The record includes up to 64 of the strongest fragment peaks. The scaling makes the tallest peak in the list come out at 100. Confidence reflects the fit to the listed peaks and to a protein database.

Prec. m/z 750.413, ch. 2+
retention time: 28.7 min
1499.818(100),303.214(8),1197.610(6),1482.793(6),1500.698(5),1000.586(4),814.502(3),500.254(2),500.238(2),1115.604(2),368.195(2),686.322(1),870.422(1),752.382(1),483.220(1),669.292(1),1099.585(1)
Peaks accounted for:
p: 1499.818
y2: 303.214
b11: 1197.610
y9: 1000.586
y7: 814.502
b4: 500.254
y10: 1115.604
b3-NH3: 368.195
b6: 686.322
b8: 870.422
b4-NH3: 483.220
b6-NH3: 669.292
Sequences that fit:
1) RLDDADLAIVDKR (prob. 0.90)
Formula: C63H110N20O22; Share of listed intensity explained: 90%; Bond coverage: 5 of 12; Organism: Caulobacter vibrioides; Precursor neutral mass: 1498.811 Da; Order not shown by the fragments: R1-D3, A5-D6, L7-A8, I9-D11, K12-R13

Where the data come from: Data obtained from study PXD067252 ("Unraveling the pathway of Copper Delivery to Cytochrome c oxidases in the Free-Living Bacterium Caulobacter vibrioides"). Organism of origin: Caulobacter vibrioides NA1000. Sample conditions: strain: NA1000; material: whole cells. Protease used: trypsin. Data were collected on timsTOF Pro.